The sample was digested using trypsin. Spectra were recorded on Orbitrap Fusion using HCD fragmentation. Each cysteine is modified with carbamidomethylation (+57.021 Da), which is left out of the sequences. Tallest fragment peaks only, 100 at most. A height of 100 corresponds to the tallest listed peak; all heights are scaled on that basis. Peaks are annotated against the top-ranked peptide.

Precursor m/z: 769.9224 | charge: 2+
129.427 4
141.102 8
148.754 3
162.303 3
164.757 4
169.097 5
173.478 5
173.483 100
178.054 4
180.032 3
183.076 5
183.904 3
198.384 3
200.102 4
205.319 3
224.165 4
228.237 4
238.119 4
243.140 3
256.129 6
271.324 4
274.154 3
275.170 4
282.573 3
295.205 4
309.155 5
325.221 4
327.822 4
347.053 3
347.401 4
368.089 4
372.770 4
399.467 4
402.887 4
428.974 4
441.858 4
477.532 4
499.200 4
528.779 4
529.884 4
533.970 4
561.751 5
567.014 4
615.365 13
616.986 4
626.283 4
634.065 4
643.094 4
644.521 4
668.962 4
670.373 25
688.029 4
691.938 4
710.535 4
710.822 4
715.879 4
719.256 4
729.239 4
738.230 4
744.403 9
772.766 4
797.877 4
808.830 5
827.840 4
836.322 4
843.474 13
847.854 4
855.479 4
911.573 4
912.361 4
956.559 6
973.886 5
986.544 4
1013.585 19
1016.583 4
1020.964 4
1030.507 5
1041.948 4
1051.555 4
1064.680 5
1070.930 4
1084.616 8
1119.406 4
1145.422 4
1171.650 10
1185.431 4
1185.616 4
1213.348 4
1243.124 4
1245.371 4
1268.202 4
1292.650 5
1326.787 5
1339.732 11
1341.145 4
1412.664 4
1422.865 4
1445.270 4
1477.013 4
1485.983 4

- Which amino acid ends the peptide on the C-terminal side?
  Arginine (R)

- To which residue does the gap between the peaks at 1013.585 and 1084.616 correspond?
  The separation is 71.031, consistent with alanine (A) at residue mass 71.037.

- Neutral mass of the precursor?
  Taking the proton mass 1.00728 off the m/z and then multiplying by 2 gives 1537.830 Da.

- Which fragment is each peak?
    615.37 y(5)
  744.40 y(6) +E
  843.47 y(7) +V
  956.56 y(8) +I
  1013.59 y(9) +G
  1084.62 y(10) +A
  1171.65 y(11) +S
  1339.73 y(13) +PA
  670.37 y(13)++
  200.10 b(2) +AQ
  183.08 b(2)-NH3
  238.12 internal PAS-H2O
  256.13 internal PAS

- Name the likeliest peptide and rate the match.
  AQPASAGIVEPLMVR
Confidence in the match: 0.99

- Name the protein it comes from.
  Uroporphyrinogen decarboxylase (CHLRE_02g076300v5, A0A2K3E068), residues 35 to 49.

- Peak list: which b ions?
  b2.

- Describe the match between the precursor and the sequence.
  The calculated value is m/z 769.9216, and the resulting error is +1.0 ppm.